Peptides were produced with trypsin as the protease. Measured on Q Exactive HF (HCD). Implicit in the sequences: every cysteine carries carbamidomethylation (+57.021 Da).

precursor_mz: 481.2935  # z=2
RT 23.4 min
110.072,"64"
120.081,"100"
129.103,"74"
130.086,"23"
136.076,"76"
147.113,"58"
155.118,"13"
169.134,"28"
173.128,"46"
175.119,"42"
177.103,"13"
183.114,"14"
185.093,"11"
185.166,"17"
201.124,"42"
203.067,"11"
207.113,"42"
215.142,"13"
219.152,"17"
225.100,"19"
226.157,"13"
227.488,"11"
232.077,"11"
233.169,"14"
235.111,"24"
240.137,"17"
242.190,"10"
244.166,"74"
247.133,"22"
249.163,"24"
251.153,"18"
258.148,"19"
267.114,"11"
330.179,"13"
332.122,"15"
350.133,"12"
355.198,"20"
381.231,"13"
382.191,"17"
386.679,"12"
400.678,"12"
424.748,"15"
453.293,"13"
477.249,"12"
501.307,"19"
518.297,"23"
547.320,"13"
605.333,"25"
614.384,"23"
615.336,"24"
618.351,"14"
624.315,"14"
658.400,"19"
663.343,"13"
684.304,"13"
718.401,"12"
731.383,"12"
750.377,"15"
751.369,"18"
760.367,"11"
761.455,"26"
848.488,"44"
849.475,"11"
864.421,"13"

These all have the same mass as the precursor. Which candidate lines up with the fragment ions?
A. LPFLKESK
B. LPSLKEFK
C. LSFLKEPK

C fits best.

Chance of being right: 99%
Fragment assignments:
ion	m/z
y1	147.113
y2	244.166
y4	501.307
y4++	251.153
y5	614.384
y6	761.455
y6++	381.231
y7	848.488
y7++	424.748
b2	201.124
b6	718.401
y1-H2O	129.103
y1-NH3	130.086
y2-H2O	226.157
y3-H2O	355.198
b2-H2O	183.114
b3-H2O	330.179
a2	173.128
internal FLKE	518.297
F immonium	120.081